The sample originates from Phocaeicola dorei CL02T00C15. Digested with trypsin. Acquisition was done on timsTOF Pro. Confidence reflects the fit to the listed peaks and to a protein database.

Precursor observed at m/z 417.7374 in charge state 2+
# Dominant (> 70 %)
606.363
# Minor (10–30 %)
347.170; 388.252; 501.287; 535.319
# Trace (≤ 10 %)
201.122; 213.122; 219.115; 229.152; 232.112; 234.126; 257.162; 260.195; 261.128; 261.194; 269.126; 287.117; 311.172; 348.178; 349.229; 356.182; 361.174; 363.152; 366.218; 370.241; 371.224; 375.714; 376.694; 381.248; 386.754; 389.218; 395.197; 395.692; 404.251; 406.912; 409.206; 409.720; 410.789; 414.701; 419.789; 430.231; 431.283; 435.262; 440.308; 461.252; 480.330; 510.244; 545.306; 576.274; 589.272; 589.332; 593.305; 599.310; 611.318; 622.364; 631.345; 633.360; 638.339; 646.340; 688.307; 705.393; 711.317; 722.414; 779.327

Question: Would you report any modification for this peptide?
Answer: No, there is none to report.

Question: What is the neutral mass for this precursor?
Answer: That works out to 833.460 Da: (m/z − 1.00728) × 2.

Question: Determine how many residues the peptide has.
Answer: Its length is 7 residues.

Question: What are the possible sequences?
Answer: DIAFQLK, 95%

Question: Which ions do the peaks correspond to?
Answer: 201.122 [a2], 260.195 [y2], 347.170 [AFQ internal], 371.224 [y3-NH3], 388.252 [y3], 389.218 [FQL internal], 535.319 [y4], 589.332 [y5-NH3], 606.363 [y5]

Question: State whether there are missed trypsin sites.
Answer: Zero missed sites.

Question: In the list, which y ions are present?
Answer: y2, y3, y4 and y5.

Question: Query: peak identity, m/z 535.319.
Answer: Ion y4 is the peak at m/z 535.319: the last 4 residues (FQLK), charge 1+.

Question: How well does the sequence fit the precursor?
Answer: Theoretical m/z 417.7396; mass error -5.3 ppm.